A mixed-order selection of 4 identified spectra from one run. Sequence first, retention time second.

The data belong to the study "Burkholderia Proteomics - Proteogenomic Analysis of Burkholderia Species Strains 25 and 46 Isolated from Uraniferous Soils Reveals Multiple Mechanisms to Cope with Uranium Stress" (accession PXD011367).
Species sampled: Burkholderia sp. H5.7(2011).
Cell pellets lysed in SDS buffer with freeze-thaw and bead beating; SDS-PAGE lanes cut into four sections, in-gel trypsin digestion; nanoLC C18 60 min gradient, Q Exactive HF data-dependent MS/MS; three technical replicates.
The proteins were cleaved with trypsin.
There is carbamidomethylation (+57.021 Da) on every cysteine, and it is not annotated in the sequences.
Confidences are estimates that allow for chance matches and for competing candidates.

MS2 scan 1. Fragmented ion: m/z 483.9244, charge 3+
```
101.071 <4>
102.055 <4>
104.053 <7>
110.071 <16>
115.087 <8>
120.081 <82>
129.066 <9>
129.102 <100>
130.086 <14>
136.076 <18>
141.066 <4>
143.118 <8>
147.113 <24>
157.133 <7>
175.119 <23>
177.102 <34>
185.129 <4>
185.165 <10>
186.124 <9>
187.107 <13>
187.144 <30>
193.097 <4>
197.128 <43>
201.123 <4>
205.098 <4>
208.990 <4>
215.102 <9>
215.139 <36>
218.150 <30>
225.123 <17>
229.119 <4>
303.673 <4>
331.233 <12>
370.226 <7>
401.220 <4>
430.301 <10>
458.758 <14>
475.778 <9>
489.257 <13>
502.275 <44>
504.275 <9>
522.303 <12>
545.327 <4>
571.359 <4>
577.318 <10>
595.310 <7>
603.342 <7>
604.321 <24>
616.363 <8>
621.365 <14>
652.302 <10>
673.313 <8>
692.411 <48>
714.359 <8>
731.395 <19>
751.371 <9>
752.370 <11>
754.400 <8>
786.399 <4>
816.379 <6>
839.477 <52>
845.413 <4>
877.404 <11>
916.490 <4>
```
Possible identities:
1. ELGFSGKDADVIAK | 99%
Fragment annotation: 102.055: a1 | 120.081: imm(F) | 129.102: y1-H2O | 130.086: y1-NH3 | 147.113: y1 | 201.123: y2-NH3 | 215.139: a2 | 218.150: y2 | 225.123: b2-H2O | 331.233: y3 | 430.301: y4 | 458.758: y9++ | 502.275: y10++ | 545.327: y5 | 595.310: y12-H2O++ | 604.321: y12++ | 616.363: y6 | 714.359: y7-NH3 | 731.395: y7 | 816.379: b8-H2O
RT (min): 33.8

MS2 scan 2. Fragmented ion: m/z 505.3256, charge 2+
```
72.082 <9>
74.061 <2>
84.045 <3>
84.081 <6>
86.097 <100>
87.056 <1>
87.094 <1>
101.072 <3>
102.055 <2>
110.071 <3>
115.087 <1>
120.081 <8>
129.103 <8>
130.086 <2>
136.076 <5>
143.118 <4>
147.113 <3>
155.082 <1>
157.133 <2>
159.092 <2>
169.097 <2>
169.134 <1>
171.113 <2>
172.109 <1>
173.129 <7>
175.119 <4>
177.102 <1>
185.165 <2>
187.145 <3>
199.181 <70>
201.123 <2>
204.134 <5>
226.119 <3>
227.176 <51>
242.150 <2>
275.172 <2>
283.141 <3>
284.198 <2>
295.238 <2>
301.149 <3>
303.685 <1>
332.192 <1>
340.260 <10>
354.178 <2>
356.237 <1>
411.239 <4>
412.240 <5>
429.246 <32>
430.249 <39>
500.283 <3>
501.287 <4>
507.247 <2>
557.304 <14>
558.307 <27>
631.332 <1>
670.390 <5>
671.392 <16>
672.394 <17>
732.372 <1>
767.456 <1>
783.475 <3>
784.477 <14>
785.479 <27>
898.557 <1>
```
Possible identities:
1. LILLGAPGAGK | 99%
Fragment annotation: 84.081: imm(K-NH3) | 86.097: imm(L/I) | 129.103: y1-H2O | 130.086: y1-NH3 | 143.118: LG-CO internal | 147.113: y1 | 155.082: PG internal | 169.097: AP internal | 171.113: LG internal | 199.181: a2 | 204.134: y2 | 226.119: GAP internal | 227.176: b2 | 242.150: LGA internal | 275.172: y3 | 283.141: GAPG internal | 284.198: LLG internal | 332.192: y4 | 340.260: b3 | 429.246: y5 | 500.283: y6 | 557.304: y7 | 670.390: y8 | 783.475: y9
RT (min): 37.1

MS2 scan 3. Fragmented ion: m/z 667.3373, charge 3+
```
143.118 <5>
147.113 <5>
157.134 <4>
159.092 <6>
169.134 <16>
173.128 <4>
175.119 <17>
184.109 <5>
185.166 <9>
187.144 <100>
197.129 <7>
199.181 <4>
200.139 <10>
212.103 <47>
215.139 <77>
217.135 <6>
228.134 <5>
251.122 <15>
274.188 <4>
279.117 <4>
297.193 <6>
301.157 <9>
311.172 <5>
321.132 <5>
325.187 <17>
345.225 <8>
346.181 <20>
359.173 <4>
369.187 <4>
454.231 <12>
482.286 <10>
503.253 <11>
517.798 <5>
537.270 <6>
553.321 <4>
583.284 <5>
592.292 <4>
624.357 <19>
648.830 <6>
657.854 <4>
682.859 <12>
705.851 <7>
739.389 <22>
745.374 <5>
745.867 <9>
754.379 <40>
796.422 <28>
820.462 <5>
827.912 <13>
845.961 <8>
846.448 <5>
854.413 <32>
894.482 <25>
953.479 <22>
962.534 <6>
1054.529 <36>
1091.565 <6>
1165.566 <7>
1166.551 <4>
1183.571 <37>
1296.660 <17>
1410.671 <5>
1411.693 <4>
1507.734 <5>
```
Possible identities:
1. TLMFPNIETVDDAAHAVR | 99%
Fragment annotation: 175.119: y1 | 184.109: PN-CO internal | 187.144: a2 | 197.129: b2-H2O | 200.139: NI-CO internal | 212.103: PN internal | 215.139: b2 | 228.134: NI internal | 251.122: MF-CO internal | 274.188: y2 | 279.117: MF internal | 325.187: PNI internal | 345.225: y3 | 346.181: b3 | 359.173: FPN internal | 454.231: PNIE internal | 482.286: y4 | 553.321: y5 | 583.284: y11-H2O++ | 592.292: y11++ | 624.357: y6 | 648.830: y12++ | 705.851: y13++ | 739.389: y7 | 745.374: y14-H2O++ | 745.867: y14-NH3++ | 754.379: y14++ | 827.912: y15++ | 854.413: y8 | 953.479: y9 | 1054.529: y10 | 1165.566: y11-H2O | 1166.551: y11-NH3 | 1183.571: y11 | 1296.660: y12 | 1507.734: y14
RT (min): 46.2

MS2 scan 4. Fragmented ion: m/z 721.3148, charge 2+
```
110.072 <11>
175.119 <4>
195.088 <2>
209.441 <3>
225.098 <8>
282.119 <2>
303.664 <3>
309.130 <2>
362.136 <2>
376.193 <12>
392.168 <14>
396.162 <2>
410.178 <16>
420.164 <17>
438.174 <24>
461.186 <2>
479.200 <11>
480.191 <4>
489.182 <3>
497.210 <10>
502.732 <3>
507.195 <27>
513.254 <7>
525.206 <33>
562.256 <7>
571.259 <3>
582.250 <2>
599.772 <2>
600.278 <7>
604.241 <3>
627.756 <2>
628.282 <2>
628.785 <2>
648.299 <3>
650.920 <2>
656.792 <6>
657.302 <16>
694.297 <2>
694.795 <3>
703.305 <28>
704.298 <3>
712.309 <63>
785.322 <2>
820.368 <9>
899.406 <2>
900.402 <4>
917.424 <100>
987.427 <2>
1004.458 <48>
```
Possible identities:
1. EGGGHSPYGSHGGSR | 99%
Fragment annotation: 110.072: imm(H) | 175.119: y1 | 195.088: GH internal | 225.098: HS internal | 282.119: GHS internal | 309.130: GGGH internal | 376.193: y4 | 410.178: a5 | 420.164: b5-H2O | 438.174: b5 | 497.210: a6 | 502.732: y10++ | 507.195: b6-H2O | 513.254: y5 | 525.206: b6 | 562.256: y11-H2O++ | 571.259: y11++ | 599.772: y12++ | 600.278: y6 | 604.241: b7-H2O | 628.282: y13++ | 628.785: y13++ 13C | 656.792: y14++ | 657.302: y7 | 712.309: precursor-H2O++ | 785.322: b8 | 820.368: y8 | 899.406: y9-H2O | 900.402: y9-NH3 | 917.424: y9 | 987.427: y10-NH3 | 1004.458: y10
RT (min): 16.7